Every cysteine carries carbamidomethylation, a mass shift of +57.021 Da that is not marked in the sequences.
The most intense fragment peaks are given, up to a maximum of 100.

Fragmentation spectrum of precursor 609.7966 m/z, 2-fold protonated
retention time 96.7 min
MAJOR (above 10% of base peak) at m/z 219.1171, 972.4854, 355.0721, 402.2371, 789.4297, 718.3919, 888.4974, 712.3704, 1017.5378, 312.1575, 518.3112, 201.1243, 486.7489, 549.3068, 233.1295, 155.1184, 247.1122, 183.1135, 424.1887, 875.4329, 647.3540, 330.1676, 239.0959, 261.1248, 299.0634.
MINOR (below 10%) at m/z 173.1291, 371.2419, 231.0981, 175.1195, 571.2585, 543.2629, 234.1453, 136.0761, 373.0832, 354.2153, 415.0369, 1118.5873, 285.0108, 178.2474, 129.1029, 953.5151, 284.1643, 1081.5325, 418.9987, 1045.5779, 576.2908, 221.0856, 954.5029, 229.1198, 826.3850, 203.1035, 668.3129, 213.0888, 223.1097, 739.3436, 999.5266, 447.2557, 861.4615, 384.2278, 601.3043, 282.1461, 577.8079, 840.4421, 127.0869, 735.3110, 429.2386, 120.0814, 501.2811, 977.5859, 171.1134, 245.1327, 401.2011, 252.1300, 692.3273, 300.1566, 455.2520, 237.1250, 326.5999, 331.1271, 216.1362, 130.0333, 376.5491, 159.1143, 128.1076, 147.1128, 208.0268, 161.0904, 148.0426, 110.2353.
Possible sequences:
1. M[+15.9949]VPYYFPASK (confidence 99%)
Modified residues: oxidation on M1
Elemental formula: C59H83N11O15S
Theoretical neutral mass: 1217.5791 Da
Intensity explained: 43%
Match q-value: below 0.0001
Organism: Caenorhabditis elegans
Measured neutral mass: 1217.579 Da
Order not shown by the fragments: M1-V2, P7-A8
Peaks accounted for:
  120.0814 imm(F)
  129.1029 y1-H2O
  136.0761 imm(Y)
  147.1128 y1
  183.1135 b2-CH4SO
  216.1362 y2-H2O
  219.1171 a2
  234.1453 y2
  247.1122 b2
  384.2278 y4-H2O
  402.2371 y4
  424.1887 internal-PYY
  486.7489 y8²⁺
  549.3068 y5
  571.2585 internal-PYYF
  668.3129 internal-PYYFP
  712.3704 y6
  739.3436 internal-PYYFPA
  875.4329 y7
  972.4854 y8
Probable second peptide in the scan: VTEVAAEFPVR (2+), giving y1 175.1195, b2 201.1243, b3 330.1676, y3 371.2419, b4 429.2386, y4 518.3112, y5 647.3540, y6 718.3919, y7 789.4297, y8 888.4974, y9 1017.5378, y10 1118.5873

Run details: Material from Caenorhabditis elegans was analysed. About 1,500 worms per replicate were lysed with SDS/guanidinium buffer, sonicated with glass beads, reduced, alkylated and digested by SP3. Label-free DDA HCD nanoLC-MS/MS used a 2 h gradient on a 50 cm C18 column with an Orbitrap Fusion Lumos. Experimental condition: material: whole body; genotype: wild type; treatment: Pseudomonas lurida MYb11; time: 12 h post L4 (young adult); medium: peptone-free medium plates. The digestion used trypsin. Mass spectrometer Orbitrap Fusion Lumos, fragmentation HCD.